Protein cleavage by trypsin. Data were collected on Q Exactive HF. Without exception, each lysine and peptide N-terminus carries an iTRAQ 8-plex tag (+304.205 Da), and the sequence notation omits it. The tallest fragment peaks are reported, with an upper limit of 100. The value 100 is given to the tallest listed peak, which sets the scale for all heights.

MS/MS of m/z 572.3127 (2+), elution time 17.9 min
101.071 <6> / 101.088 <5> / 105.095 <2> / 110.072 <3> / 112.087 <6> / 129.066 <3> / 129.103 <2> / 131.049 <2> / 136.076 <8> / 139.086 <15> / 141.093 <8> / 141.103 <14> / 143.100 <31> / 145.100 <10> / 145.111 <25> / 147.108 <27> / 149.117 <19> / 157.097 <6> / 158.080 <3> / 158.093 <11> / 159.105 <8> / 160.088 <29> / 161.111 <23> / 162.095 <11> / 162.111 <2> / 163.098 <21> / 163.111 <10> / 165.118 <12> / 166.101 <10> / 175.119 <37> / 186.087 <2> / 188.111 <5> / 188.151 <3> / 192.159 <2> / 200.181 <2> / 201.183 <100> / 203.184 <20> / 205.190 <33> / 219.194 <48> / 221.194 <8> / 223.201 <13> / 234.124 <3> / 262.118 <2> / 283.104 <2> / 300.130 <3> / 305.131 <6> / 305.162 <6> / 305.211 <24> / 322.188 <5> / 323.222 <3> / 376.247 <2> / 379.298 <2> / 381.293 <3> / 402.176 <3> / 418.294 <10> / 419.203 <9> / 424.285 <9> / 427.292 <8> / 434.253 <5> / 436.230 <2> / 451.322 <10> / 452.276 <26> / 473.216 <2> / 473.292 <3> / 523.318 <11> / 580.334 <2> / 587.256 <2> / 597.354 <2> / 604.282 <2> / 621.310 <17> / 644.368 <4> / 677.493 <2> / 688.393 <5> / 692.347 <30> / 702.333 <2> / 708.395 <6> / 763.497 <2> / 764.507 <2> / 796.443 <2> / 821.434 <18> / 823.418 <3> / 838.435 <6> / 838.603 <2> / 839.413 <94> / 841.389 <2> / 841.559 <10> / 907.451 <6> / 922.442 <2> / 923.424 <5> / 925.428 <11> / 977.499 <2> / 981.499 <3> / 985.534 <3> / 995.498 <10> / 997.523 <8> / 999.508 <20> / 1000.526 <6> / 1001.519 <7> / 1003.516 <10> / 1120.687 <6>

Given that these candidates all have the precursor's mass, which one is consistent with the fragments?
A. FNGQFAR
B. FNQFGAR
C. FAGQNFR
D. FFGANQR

C fits best. Looking at matched b and y ions, we get 3 for A, 3 for B, 9 for C and 3 for D.

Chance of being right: 99%
Assignments: {"175.119": "y1", "322.188": "y2", "436.230": "y3", "621.310": "y5", "692.347": "y6", "452.276": "b1", "523.318": "b2", "580.334": "b3", "708.395": "b4", "158.093": "y1-NH3", "305.162": "y2-NH3", "419.203": "y3-NH3", "604.282": "y5-NH3", "424.285": "a1", "101.071": "imm Q", "112.087": "imm R-NH3", "305.211": "tag ion"}